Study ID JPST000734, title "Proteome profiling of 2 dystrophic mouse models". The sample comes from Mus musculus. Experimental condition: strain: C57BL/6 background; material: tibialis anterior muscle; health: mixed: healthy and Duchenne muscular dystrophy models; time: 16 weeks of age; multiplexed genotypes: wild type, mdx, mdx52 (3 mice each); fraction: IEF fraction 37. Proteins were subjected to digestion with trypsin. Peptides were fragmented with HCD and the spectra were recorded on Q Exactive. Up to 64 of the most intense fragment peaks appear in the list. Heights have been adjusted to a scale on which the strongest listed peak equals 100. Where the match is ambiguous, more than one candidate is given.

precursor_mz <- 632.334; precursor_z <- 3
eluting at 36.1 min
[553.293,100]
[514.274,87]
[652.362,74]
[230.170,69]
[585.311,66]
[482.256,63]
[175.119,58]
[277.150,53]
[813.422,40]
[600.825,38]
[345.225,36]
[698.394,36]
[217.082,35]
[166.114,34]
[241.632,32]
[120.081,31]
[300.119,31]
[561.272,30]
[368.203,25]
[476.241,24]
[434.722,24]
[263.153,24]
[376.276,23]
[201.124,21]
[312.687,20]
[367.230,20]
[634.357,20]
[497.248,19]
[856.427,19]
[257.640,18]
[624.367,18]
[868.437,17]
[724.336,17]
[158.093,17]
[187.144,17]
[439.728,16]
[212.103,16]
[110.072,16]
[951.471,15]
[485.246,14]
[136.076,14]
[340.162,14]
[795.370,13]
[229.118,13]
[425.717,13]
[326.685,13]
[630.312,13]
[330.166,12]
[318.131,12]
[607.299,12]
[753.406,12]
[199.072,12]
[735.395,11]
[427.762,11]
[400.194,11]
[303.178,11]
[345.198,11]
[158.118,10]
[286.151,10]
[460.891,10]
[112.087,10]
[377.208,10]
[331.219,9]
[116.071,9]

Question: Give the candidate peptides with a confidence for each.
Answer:
  [+229.1629]-HDAVTDTIDIAPNQR | 99%

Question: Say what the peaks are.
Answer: 553.293 [b3], 514.274 [y4], 652.362 [b4], 230.170 [intact tag], 585.311 [y5], 482.256 [b2], 175.119 [y1], 277.150 [b3^2], 813.422 [y7], 698.394 [y6], 217.082 [TD internal], 241.632 [b2^2], 300.119 [TDT-H2O internal], 368.203 [b5-H2O^2], 476.241 [b7-H2O^2], 434.722 [b6^2], 201.124 [VT internal], 367.230 [b1], 634.357 [b4-H2O], 497.248 [y4-NH3], 257.640 [y4^2], 624.367 [a4], 868.437 [b6], 158.093 [y1-NH3], 212.103 [PN internal], 110.072 [imm. H], 951.471 [b7-H2O], 485.246 [b7^2], 340.162 [PNQ internal], 229.118 [ID internal], 425.717 [b6-H2O^2], 326.685 [b4^2], 330.166 [DTI internal], 318.131 [TDT internal], 753.406 [b5], 199.072 [TD-H2O internal], 735.395 [b5-H2O], 400.194 [y3-NH3], 303.178 [y2], 286.151 [y2-NH3], 112.087 [imm. R-NH3], 377.208 [b5^2]